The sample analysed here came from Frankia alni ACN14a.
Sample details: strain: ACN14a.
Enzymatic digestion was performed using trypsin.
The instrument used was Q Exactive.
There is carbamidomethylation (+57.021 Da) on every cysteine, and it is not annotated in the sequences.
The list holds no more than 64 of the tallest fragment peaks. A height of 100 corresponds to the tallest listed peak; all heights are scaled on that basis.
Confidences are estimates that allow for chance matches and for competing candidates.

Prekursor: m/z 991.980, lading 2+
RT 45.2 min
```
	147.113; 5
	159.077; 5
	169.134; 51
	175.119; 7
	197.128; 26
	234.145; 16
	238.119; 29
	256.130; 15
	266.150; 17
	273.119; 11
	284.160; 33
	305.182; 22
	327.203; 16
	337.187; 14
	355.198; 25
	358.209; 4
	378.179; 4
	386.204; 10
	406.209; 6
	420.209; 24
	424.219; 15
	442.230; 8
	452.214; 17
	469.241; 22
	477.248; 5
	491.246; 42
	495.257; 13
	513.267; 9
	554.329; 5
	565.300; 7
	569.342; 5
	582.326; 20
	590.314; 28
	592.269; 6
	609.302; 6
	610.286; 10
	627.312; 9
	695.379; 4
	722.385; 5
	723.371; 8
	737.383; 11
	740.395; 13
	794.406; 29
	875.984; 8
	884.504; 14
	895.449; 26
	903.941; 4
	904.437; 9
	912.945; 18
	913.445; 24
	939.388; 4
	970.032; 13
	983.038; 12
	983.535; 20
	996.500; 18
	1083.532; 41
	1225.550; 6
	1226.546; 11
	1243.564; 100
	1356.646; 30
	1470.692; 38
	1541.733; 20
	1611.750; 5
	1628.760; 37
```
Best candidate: ASPVSANICSTTGFVADASK [0.99]
Elemental formula: C83H135N23O31S
Share of listed intensity explained: 87%
Cleavages seen: 18 of 19
Peak annotations: {"y12": 1243.564, "internal-PV-CO": 169.134, "y5": 491.246, "y11": 1083.532, "y14": 1470.692, "y16": 1628.760, "internal-SPV": 284.160, "y13": 1356.646, "b3-H2O": 238.119, "y8": 794.406, "y6": 590.314, "y9": 895.449, "internal-PV": 197.128, "b4": 355.198, "y4": 420.209, "y18++ 13C": 913.445, "y3": 305.182, "internal-PVSAN": 469.241, "y15": 1541.733, "internal-PVSANI": 582.326, "y10": 996.500, "y18++": 912.945, "internal-SPV-H2O": 266.150, "a4": 327.203, "y2": 234.145, "b3": 256.130, "b5-H2O": 424.219, "b4-H2O": 337.187, "b6-H2O": 495.257, "b8": 740.395, "y7": 737.383, "y12-NH3": 1226.546, "internal-SAN": 273.119, "b7-NH3": 610.286, "internal-SANI": 386.204, "y18-NH3++": 904.437, "b6": 513.267, "b7": 627.312, "b5": 442.230, "b8-NH3": 723.371, "y12-H2O": 1225.550, "b7-H2O": 609.302, "y1": 147.113, "b8-H2O": 722.385, "b2": 159.077, "y18-H2O++": 903.941}